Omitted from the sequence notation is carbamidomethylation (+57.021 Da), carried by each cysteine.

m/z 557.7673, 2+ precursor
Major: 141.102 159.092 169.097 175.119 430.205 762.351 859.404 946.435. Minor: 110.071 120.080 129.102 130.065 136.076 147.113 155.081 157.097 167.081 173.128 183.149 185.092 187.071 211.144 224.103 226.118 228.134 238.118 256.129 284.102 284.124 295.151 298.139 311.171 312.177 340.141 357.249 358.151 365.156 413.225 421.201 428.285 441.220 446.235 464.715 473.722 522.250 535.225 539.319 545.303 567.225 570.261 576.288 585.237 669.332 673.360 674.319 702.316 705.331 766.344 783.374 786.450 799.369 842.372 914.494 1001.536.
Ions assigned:
ion	m/z
Imm-H	110.071
Imm-Y	136.076
a2	141.102
internal PG	155.081
internal PS-28	157.097
internal PS-18	167.081
b2	169.097
y1	175.119
internal PS	185.092
internal GE	187.071
a3	228.134
b3-18	238.118
b3	256.129
internal PGE	284.124
y2-17	295.151
y2	312.177
y3	413.225
y7-18^2	421.201
y7^2	430.205
y8-18^2	464.715
y8^2	473.722
y9^2	522.250
y4	576.288
y5	705.331
y6	762.351
y7-17	842.372
y7	859.404
y8	946.435
Top hit: APSPGEYTHR [99%]
Precursor mass error: -0.2 ppm; Protein match: RNA-binding motif protein, X-linked-like-2 (RBMXL2, O75526); Position in protein: 232-241; Measured neutral mass: 1113.520 Da; Order not fixed by the main ion series: none

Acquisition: The sample originates from Homo sapiens. Fragmented by HCD.